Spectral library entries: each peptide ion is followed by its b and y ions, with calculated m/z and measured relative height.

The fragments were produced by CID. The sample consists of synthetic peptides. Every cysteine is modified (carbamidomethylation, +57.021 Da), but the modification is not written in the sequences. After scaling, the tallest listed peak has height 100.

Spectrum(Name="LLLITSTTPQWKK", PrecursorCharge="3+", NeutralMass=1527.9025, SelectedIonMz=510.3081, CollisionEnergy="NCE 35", mass_to_charge=[227.175, 340.259, 453.344, 488.267, 538.790, 595.332, 651.874, 708.417], relInt=[28, 8, 4, 4, 15, 26, 100, 11], annotation=["b2", "b3", "b4", "y8^2", "y9^2", "y10^2", "y11^2", "y12^2"])

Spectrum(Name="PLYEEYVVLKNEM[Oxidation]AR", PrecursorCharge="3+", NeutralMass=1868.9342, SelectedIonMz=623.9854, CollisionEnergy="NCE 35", mass_to_charge=[211.144, 374.207, 382.690, 393.191, 439.232, 488.766, 503.250, 522.234, 538.300, 617.840, 636.277, 684.353, 739.382, 748.874, 764.372, 795.356, 830.406, 877.456, 886.948, 894.424, 976.524, 993.493, 1106.577], relInt=[4, 2, 1, 1, 2, 2, 2, 2, 2, 1, 8, 8, 1, 14, 6, 2, 100, 4, 20, 3, 2, 3, 1], annotation=["b2", "b3", "y6^2", "y3", "y7^2", "y8^2", "b4", "y4", "y9^2", "b10^2", "y5", "y11^2", "b12^2", "y12^2", "y6", "b6", "y13^2", "y7", "y14^2", "b7", "y8", "b8", "b9"])

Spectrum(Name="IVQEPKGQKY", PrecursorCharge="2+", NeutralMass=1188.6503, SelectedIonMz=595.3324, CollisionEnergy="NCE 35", mass_to_charge=[182.081, 213.160, 310.176, 341.218, 360.706, 425.227, 438.235, 470.261, 489.256, 495.256, 504.795, 538.790, 567.314, 623.351, 695.409, 720.404, 752.430, 849.446, 880.489, 977.505, 1008.584, 1076.573], relInt=[3, 27, 19, 34, 3, 4, 1, 32, 78, 23, 36, 92, 3, 3, 4, 100, 5, 39, 49, 42, 12, 1], annotation=["y1", "b2", "y2", "b3", "y6^2", "y7^2", "y3", "b4", "y8^2", "y4", "b9^2", "y9^2", "b5", "y5", "b6", "y6", "b7", "y7", "b8", "y8", "b9", "y9"])

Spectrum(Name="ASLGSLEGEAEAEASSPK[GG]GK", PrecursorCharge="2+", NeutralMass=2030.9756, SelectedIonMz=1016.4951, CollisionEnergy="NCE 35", mass_to_charge=[416.214, 446.272, 529.298, 543.325, 559.278, 594.796, 630.357, 658.341, 659.318, 687.828, 715.362, 717.389, 752.350, 788.426, 808.892, 844.405, 852.408, 880.919, 914.932, 915.442, 917.469, 937.461, 943.442, 980.977, 988.506, 1044.484, 1115.521, 1117.548, 1188.585, 1244.564, 1315.601, 1317.628, 1374.650, 1402.633, 1489.665, 1503.692, 1616.776, 1703.808, 1760.830, 1828.856, 1885.877], relInt=[4, 7, 7, 84, 8, 9, 57, 13, 10, 5, 9, 71, 7, 83, 24, 25, 14, 33, 10, 19, 65, 29, 20, 28, 100, 19, 13, 60, 65, 21, 25, 15, 89, 14, 7, 37, 9, 2, 3, 13, 2], annotation=["b5", "y3", "b6", "y4", "y10^2", "y11^2", "y5", "b7", "y12^2", "y13^2", "b8", "y6", "y14^2", "y7", "y15^2", "b9", "y16^2", "y17^2", "b18^2", "b10", "y8", "y18^2", "b19^2", "y19^2", "y9", "b11", "b12", "y10", "y11", "b13", "b14", "y12", "y13", "b15", "b16", "y14", "y15", "y16", "y17", "b18", "b19"])

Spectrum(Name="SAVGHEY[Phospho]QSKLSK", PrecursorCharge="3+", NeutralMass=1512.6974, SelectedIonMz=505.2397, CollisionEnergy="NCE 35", mass_to_charge=[159.076, 234.145, 258.145, 347.229, 452.225, 467.226, 475.324, 476.682, 531.747, 562.356, 581.268, 584.245, 600.276, 628.787, 640.787, 678.321, 684.303, 690.414, 713.840, 824.297, 933.444, 952.356, 1039.388, 1062.487], relInt=[8, 3, 3, 4, 56, 9, 2, 15, 4, 4, 4, 3, 17, 51, 3, 100, 4, 2, 10, 1, 2, 1, 1, 1], annotation=["b2", "y2", "b3", "y3", "b5", "y7^2", "y4", "b8^2", "y8^2", "y5", "b6", "b10^2", "y9^2", "y10^2", "b11^2", "y11^2", "b12^2", "y6", "y12^2", "b7", "y7", "b8", "b9", "y8"])

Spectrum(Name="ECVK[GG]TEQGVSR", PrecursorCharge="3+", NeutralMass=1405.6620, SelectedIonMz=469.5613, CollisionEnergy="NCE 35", mass_to_charge=[175.119, 181.113, 209.624, 262.151, 273.653, 290.081, 316.147, 338.175, 361.219, 366.671, 389.149, 418.241, 431.192, 495.221, 509.767, 523.732, 546.299, 559.302, 573.266, 616.782, 631.287, 639.317, 675.342, 732.334, 776.390, 861.377], relInt=[4, 1, 1, 22, 19, 3, 2, 12, 18, 4, 68, 100, 26, 7, 50, 4, 83, 44, 12, 8, 10, 31, 10, 4, 3, 1], annotation=["y1", "y3^2", "y4^2", "y2", "y5^2", "b2", "b4^2", "y6^2", "y3", "b5^2", "b3", "y4", "b6^2", "b7^2", "y8^2", "b8^2", "y5", "y9^2", "b9^2", "b10^2", "b4", "y10^2", "y6", "b5", "y7", "b6"])

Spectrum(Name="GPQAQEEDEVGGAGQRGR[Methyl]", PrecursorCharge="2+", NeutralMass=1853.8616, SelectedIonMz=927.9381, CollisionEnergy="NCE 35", mass_to_charge=[283.140, 354.177, 436.246, 482.236, 500.768, 558.281, 587.337, 611.278, 622.803, 658.374, 687.324, 715.396, 740.321, 751.353, 772.417, 786.872, 833.874, 850.901, 855.348, 871.486, 899.427, 984.391, 1000.528, 1083.459, 1115.555, 1140.480, 1197.502, 1244.598, 1268.539, 1325.560, 1453.619, 1572.736, 1609.720, 1666.742], relInt=[2, 3, 2, 5, 14, 7, 4, 9, 10, 3, 3, 3, 6, 2, 7, 37, 3, 14, 38, 26, 14, 6, 100, 6, 15, 1, 2, 6, 3, 1, 2, 1, 8, 8], annotation=["b3", "b4", "y9^2", "b5", "y10^2", "y11^2", "y5", "b6", "y12^2", "y6", "y13^2", "y7", "b7", "y14^2", "y8", "y15^2", "b17^2", "y16^2", "b8", "y9", "y17^2", "b9", "y10", "b10", "y11", "b11", "b12", "y12", "b13", "b14", "b15", "y15", "b16", "b17"])

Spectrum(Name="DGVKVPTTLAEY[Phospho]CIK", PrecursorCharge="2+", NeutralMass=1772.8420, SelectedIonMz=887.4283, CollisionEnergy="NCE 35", mass_to_charge=[272.124, 399.721, 400.219, 420.228, 456.263, 499.287, 638.288, 663.257, 687.822, 697.388, 751.870, 757.833, 792.300, 798.436, 801.404, 814.375, 829.915, 863.337, 911.520, 976.421, 982.557, 1077.469, 1111.599, 1178.516, 1275.569, 1354.629, 1374.637, 1627.744], relInt=[1, 2, 9, 1, 8, 33, 3, 7, 4, 1, 15, 2, 4, 2, 6, 2, 64, 12, 4, 4, 2, 4, 4, 3, 100, 1, 16, 2], annotation=["b3", "b8^2", "b4", "y3", "b9^2", "b5", "y10^2", "y4", "y11^2", "b7", "y12^2", "b13^2", "y5", "b8", "y13^2", "b14^2", "y14^2", "y6", "b9", "y7", "b10", "y8", "b11", "y9", "y10", "b12", "y11", "b14"])

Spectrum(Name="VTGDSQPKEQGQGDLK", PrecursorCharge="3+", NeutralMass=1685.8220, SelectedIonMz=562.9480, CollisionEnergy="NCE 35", mass_to_charge=[201.123, 550.291, 657.836, 715.350, 743.860, 794.384], relInt=[4, 5, 5, 3, 100, 30], annotation=["b2", "y10^2", "y12^2", "y13^2", "y14^2", "y15^2"])

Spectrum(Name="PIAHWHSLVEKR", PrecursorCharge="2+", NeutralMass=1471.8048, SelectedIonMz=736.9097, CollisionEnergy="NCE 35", mass_to_charge=[211.144, 282.181, 303.214, 419.240, 432.257, 434.754, 471.751, 521.285, 527.793, 531.325, 585.806, 596.323, 605.319, 631.841, 644.409, 649.854, 688.383, 731.441, 742.378, 829.410, 868.500, 942.494, 1041.563, 1054.579, 1170.605, 1191.638, 1262.675, 1298.700], relInt=[2, 2, 32, 18, 9, 2, 2, 1, 11, 10, 2, 46, 35, 66, 11, 4, 17, 27, 4, 5, 100, 7, 12, 71, 35, 13, 9, 20], annotation=["b2", "b3", "y2", "b4", "y3", "y7^2", "b8^2", "b9^2", "y8^2", "y4", "b10^2", "y9^2", "b5", "y10^2", "y5", "b11^2", "y11^2", "y6", "b6", "b7", "y7", "b8", "b9", "y8", "b10", "y9", "y10", "b11"])

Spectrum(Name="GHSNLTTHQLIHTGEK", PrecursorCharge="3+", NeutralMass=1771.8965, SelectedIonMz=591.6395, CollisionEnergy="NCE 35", mass_to_charge=[195.088, 276.155, 282.120, 305.651, 424.704, 434.225, 463.259, 488.733, 509.247, 531.788, 545.275, 571.283, 582.312, 601.817, 610.294, 632.836, 670.347, 684.367, 689.378, 720.871, 746.399, 749.381, 789.915, 797.452, 813.903, 848.401, 925.510], relInt=[10, 1, 1, 1, 5, 5, 10, 10, 5, 10, 8, 14, 82, 3, 1, 7, 4, 10, 3, 1, 32, 4, 100, 12, 14, 3, 7], annotation=["b2", "y2", "b3", "b6^2", "b8^2", "y4", "y8^2", "b9^2", "b5", "y9^2", "b10^2", "y5", "y10^2", "b11^2", "b6", "y11^2", "b12^2", "y6", "y12^2", "b13^2", "y13^2", "b14^2", "y14^2", "y7", "b15^2", "b8", "y8"])

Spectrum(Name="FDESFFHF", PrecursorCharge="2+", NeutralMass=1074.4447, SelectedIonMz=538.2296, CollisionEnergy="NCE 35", mass_to_charge=[166.086, 263.103, 303.145, 392.145, 407.182, 450.214, 455.690, 464.695, 479.177, 597.282, 626.246, 684.314, 773.314, 813.357, 910.373, 928.384], relInt=[8, 65, 12, 25, 2, 33, 33, 4, 16, 37, 10, 57, 3, 100, 14, 19], annotation=["y1", "b2", "y2", "b3", "y6^2", "y3", "b7^2", "y7^2", "b4", "y4", "b5", "y5", "b6", "y6", "b7", "y7"])